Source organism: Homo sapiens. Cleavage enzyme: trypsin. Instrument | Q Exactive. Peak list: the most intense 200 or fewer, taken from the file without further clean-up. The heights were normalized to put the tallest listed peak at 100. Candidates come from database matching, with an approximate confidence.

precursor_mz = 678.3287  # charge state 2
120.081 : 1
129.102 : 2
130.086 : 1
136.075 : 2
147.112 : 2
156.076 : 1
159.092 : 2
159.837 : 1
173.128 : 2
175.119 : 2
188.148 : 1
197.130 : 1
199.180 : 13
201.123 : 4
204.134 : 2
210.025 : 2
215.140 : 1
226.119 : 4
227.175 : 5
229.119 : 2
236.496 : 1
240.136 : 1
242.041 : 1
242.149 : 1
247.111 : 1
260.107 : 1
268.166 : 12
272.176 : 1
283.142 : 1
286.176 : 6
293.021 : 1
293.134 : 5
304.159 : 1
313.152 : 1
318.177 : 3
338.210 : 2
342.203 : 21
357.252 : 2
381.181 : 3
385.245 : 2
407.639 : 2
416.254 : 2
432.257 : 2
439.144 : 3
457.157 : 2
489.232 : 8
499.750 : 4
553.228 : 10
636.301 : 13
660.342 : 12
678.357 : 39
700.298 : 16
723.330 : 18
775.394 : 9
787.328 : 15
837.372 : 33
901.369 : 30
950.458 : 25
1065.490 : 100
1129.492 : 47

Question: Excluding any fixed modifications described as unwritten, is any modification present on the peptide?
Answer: The answer is yes: oxidation on M11.

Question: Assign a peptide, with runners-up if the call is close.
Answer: LLDLNSFGDSM[Oxidation]K [0.99]

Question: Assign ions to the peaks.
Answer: 120.08 Imm-F, 129.10 y1-18, 130.09 y1-17, 147.11 y1, 199.18 a2, 227.18 b2, 342.20 b3, 381.18 y3, 489.23 y5-64, 553.23 y5, 636.30 y6-64, 700.30 y6, 723.33 y7-64, 787.33 y7, 837.37 y8-64, 901.37 y8, 950.46 y9-64, 1065.49 y10-64, 1129.49 y10

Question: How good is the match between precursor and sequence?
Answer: The error is -0.8 ppm, given a calculated m/z of 678.3292.

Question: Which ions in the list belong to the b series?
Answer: b2 and b3.

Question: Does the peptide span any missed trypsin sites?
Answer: None present.

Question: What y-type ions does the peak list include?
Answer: y1, y3, y5, y6, y7, y8 and y10.